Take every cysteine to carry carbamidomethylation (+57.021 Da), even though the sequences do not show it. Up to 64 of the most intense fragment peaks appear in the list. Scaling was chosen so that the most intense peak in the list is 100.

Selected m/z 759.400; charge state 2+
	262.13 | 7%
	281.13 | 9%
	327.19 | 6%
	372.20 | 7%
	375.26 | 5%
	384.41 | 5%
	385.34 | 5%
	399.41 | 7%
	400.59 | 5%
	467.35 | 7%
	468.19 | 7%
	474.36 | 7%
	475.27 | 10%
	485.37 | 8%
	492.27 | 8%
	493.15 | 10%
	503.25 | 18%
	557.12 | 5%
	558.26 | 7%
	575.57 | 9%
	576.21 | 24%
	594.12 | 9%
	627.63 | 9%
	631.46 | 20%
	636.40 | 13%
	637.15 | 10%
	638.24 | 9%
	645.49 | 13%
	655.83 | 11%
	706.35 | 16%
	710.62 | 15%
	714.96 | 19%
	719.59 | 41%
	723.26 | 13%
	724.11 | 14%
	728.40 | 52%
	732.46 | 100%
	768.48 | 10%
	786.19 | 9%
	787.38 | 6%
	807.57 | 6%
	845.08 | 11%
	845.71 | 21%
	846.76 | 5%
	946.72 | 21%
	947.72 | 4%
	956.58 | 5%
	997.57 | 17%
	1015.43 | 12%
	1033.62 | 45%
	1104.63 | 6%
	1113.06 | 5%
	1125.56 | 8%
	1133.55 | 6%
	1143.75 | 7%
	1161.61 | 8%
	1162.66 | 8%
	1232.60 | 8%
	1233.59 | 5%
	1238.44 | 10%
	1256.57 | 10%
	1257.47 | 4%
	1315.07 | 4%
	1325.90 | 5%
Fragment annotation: y2 +SR (262.13) | y3 +L (375.26) | y4 +Q (503.25) | y5 +Q (631.46) | y6 +T (732.46) | y7 +I (845.71) | y8 +T (946.72) | y9 +S (1033.62) | y10 +A (1104.63) | y11 +G (1161.61) | b5 (485.37) | b10 (1015.43) | b12 +QL (1256.57) | y12-H2O 2+ (636.40) | b5-H2O (467.35) | b8-H2O (768.48) | b10-H2O (997.57) | b11-H2O (1125.56) | b13-H2O (1325.90) | y7 isotope (846.76) | y8 isotope (947.72) | b12 isotope (1257.47)
Proposed sequence: IDQGASTITQQLSR (very strong, 99%)
PTMs: none; Theoretical neutral mass: 1516.7845 Da; Explained intensity: 44%; Backbone bonds with an ion: 10 of 13; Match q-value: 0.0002; Order not fixed by the main ion series: I1-Q3, S13-R14

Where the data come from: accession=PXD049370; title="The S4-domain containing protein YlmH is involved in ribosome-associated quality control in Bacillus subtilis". The sample was obtained from Bacillus subtilis subsp. subtilis str. 168. Recorded for this sample: strain: 168; material: cells; medium: LB; extract: anti-FLAG affinity pull-down, in-gel tryptic digest. The sample was digested using trypsin. Acquired on Q Exactive Plus. Fragments were measured at unit resolution, so match them within 0.5 m/z.